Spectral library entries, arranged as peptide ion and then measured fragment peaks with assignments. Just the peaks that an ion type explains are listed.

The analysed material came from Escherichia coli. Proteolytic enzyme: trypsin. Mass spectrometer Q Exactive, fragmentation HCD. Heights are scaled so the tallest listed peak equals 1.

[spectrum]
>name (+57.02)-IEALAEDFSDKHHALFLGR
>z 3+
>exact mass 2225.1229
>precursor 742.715
|MZ|Relative|Annotation|
|:-:|:-:|:-:|
|157.13|0.26|int(AL-28)|
|158.09|0.11|y1-17|
|171.11|0.09|b1|
|173.09|0.14|int(EA-28)|
|175.12|0.53|y1|
|185.13|0.21|int(AL)|
|201.09|0.16|int(EA)|
|232.14|0.17|y2|
|261.16|0.09|int(LF)|
|272.16|0.90|a2|
|275.13|0.08|int(HH)|
|300.15|1.00|b2|
|314.17|0.09|int(EAL)|
|316.11|0.21|int(AED)|
|345.22|0.18|y3|
|371.19|0.91|b3|
|407.24|0.11|y7(2+)|
|475.77|0.10|y8(2+)|
|484.28|0.11|b4|
|492.29|0.29|y4|
|539.82|0.15|y9(2+)|
|605.38|0.29|y5|
|640.85|0.08|y11(2+)|
|676.41|0.55|y6|
|714.38|0.34|y12(2+)|
|771.90|0.20|y13(2+)|
|813.47|0.90|y7|
|827.41|0.12|y14-18(2+)|
|836.41|0.23|y14(2+)|
|871.93|0.54|y15(2+)|
|928.48|0.25|y16(2+)|
|950.53|0.67|y8|
|954.99|0.08|y17-18(2+)|
|955.50|0.11|y17-18(2+) iso1|
|963.99|0.55|y17(2+)|
|1019.51|0.10|y18-18(2+)|
|1028.51|0.22|y18(2+)|
|1078.63|0.26|y9|
|1193.66|0.13|y10|
|1280.69|0.20|y11|
|1427.74|0.12|y12|
|1542.78|0.10|y13|
Certainty: 85%